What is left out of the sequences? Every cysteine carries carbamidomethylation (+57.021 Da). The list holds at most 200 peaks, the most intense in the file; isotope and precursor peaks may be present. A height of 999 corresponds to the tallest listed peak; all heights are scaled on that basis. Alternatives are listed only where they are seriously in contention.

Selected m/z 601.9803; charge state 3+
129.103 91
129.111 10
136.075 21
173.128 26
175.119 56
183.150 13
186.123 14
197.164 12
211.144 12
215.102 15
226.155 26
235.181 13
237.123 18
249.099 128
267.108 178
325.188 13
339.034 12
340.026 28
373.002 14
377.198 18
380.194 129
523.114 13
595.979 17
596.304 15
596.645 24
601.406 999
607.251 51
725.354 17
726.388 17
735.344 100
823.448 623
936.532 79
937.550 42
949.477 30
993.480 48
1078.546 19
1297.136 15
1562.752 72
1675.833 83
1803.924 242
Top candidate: KLNEELQTLKDDMAR (confidence 0.99)
Elemental formula: C75H130N22O27S
Calculated monoisotopic mass: 1802.9196 Da
Mass error: -0.3 ppm
Backbone bonds with an ion: 7 of 14
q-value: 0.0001
Source protein: Nucleoprotein TPR (LOC113495827, A0A7E5VQQ7)
Observed mass: 1802.919 Da
Residues whose order the peaks leave open: N3-Q7, T8-L9, M13-A14
Peak assignments:
- 175.119: y1
- 377.198: y3
- 595.979: prec-H2O+++
- 596.304: prec-NH3+++
- 607.251: y5
- 735.344: y6
- 949.477: y8
- 1562.752: y13
- 1675.833: y14
- 1803.924: prec

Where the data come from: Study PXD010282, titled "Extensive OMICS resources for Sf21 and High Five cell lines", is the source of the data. Organisms in this study: Spodoptera frugiperda and Trichoplusia ni. Sample details: strain: High Five; material: cells; extract: tryptic peptides, high pH reversed-phase prefractionated; method: MaxQuant Andromeda peak list, HCD FTMS. Digestion enzyme: trypsin. Fragments with a clear isotope pattern were recalculated as singly charged ions.